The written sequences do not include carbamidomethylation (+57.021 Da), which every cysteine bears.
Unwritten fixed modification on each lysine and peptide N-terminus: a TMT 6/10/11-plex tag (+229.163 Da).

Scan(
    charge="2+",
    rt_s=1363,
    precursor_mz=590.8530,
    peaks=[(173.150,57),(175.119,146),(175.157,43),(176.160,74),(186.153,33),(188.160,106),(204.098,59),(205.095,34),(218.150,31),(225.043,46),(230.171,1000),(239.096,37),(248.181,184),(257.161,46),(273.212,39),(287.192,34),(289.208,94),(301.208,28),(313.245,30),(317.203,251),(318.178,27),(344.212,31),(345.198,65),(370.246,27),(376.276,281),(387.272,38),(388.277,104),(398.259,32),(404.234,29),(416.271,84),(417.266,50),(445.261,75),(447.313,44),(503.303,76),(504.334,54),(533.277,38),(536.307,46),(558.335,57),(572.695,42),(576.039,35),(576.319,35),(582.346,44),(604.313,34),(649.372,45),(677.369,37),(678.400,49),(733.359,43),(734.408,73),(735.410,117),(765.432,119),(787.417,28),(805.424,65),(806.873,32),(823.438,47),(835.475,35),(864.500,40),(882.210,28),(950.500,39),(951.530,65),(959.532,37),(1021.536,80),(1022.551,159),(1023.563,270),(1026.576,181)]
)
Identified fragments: 376.28 y1 +K, 504.33 y2 +Q, 678.40 y4 +SS, 765.43 y5 +S, 864.50 y6 +V, 317.20 b1 +S, 416.27 b2 +V, 503.30 b3 +S, 677.37 b5 +SS, 805.42 b6 +Q, 398.26 b2-H2O, 787.42 b6-H2O, 289.21 a1, 388.28 a2, 649.37 a5, 230.17 intact tag
Suggested sequence: SVSSSQK (0.99)
Chemical formula: C44[13C]8H91N11[15N]2O17; Monoisotopic mass: 1179.6865 Da; Precursor error: +4.2 ppm; Share of listed intensity explained: 44%; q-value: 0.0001; Source protein: MAP/microtubule affinity-regulating kinase 3 (Mark3, Q03141); Position in protein: 408-414; Taxon: Mus musculus; Neutral mass: 1179.691 Da; Order not shown by the fragments: none
Further peaks fit a co-eluting peptide: DSTAEAK (2+, m/z 590.34): 447.31 y2, 533.28 b3, 604.31 b4, 733.36 b5, 835.48 y6

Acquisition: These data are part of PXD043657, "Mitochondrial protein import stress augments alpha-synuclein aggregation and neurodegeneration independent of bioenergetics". Sample origin: Mus musculus. Recorded for this sample: material: spinal cord, Triton X-100 insoluble fraction; extract: 0.5% Triton X-100 insoluble fraction. Protein cleavage by trypsin. Recorded on Orbitrap Fusion Lumos.